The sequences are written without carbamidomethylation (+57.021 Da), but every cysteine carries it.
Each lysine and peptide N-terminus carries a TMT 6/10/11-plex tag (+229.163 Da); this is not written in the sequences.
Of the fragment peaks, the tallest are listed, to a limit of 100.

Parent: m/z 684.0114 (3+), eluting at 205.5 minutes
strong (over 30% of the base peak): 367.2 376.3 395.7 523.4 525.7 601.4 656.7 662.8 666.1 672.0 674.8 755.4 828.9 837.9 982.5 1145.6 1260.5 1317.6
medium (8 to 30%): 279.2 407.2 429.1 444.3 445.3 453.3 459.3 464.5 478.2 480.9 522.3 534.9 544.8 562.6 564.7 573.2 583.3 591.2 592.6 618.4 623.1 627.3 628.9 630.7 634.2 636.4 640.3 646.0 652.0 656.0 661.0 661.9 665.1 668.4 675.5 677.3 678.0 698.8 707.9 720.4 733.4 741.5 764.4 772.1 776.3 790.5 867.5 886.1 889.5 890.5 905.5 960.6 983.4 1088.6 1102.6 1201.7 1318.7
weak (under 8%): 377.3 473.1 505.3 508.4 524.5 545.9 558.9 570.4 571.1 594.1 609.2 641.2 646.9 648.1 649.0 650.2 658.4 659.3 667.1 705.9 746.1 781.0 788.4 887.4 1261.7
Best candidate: VDFEFDYDGPLM(ox)K
Confidence: 0.99
Modified residues: oxidation on M12
Elemental formula: C89[13C]8H142N16[15N]2O28S
Intensity explained: 54%
Backbone bonds with an ion: 10 of 12
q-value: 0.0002
Protein: 4-aminobutyrate aminotransferase, mitochondrial (Abat, P50554)
Precursor neutral mass: 2049.012 Da
Explained peaks:
ion	m/z
y1	376.3
y2	523.4
y3	636.4
y4	733.4
y4 2+	367.2
y5	790.5
y5 2+	395.7
y6	905.5
y6 2+	453.3
y7 2+	534.9
y8 2+	592.6
y9 2+	666.1
b2	444.3
b4	720.4
b5	867.5
b6	982.5
b7	1145.6
b8	1260.5
b8 2+	630.7
b9	1317.6
b9 2+	659.3
b10 2+	707.9
b11 2+	764.4
b12 2+	837.9
y2-H2O	505.3
y3-H2O	618.4
b9-H2O 2+	650.2
b10-H2O 2+	698.8
b11-H2O 2+	755.4
b12-H2O 2+	828.9
b7 2+ or b3-H2O	573.2
p-H2O 3+	678.0
y1 iso1	377.3
y2 iso1	524.5
b6 iso1	983.4
b8 iso1	1261.7
b9 iso1	1318.7

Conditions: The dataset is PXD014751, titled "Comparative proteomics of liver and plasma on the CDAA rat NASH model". The biological source of the sample is Rattus norvegicus. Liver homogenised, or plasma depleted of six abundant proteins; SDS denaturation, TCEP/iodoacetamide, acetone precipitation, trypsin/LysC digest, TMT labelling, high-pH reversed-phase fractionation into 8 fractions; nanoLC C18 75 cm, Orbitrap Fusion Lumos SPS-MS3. Experimental condition: strain: Han Wistar (RjHan:WI); time: 12 weeks on diet; diet: CDAA and CSAA animals mixed in one TMT plex. The protease here was trypsin. Mass spectrometer Orbitrap Fusion Lumos, fragmentation CID. Expect fragment mass errors of up to 0.5 m/z.